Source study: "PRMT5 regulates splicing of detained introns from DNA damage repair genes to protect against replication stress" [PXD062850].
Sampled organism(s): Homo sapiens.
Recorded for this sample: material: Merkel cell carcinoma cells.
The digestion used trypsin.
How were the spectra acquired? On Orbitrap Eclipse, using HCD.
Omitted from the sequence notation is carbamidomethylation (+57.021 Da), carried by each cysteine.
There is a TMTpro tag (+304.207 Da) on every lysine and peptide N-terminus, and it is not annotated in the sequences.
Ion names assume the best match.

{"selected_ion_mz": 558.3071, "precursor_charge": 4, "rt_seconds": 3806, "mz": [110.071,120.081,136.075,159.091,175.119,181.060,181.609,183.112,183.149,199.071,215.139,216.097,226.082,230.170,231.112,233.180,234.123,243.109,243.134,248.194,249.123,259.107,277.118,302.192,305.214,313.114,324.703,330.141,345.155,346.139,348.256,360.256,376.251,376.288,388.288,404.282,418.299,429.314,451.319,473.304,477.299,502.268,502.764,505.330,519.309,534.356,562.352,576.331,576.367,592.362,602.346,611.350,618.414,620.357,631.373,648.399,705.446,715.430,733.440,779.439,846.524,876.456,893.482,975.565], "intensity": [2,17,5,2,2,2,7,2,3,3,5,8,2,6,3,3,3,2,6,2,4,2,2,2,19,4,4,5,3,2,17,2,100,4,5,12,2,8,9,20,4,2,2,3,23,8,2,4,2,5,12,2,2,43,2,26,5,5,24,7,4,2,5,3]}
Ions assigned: 451.319 (y(1) +K), 534.356 (y(2) +T(-18.01)), 648.399 (y(3) +N), 324.703 (y(3)^2+), 779.439 (y(4) +M), 893.482 (y(5) +N), 404.282 (b(1) +V), 519.309 (b(2) +D), 620.357 (b(3) +T), 733.440 (b(4) +I), 846.524 (b(5) +L), 975.565 (b(6) +E), 631.373 (y(3)-NH3), 876.456 (y(5)-NH3), 502.268 (y(6)-H2O^2+), 502.764 (y(6)-NH3^2+), 602.346 (b(3)-H2O), 715.430 (b(4)-H2O), 376.288 (a(1)), 592.362 (a(3)), 705.446 (a(4)), 215.139 (int TI), 216.097 (int SQ), 243.109 (int QN), 243.134 (int LE), 249.123 (int EF-CO), 259.107 (int EF-H2O), 277.118 (int EF), 330.141 (int SQN), 120.081 (imm F), 305.214 (cleaved tag)
Best hit: VDTILEFSQNMNT(-18.01)K (confidence 0.90)
Mods: dehydration on T13; Elemental formula: C86[13C]14H162N20[15N]4O30S; Monoisotopic mass: 2229.1960 Da; Error: +1.5 ppm; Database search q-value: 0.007; From protein: Exportin-1 (XPO1, O14980); Species: Homo sapiens; Measured neutral mass: 2229.199 Da; Order not shown by the fragments: F7-Q9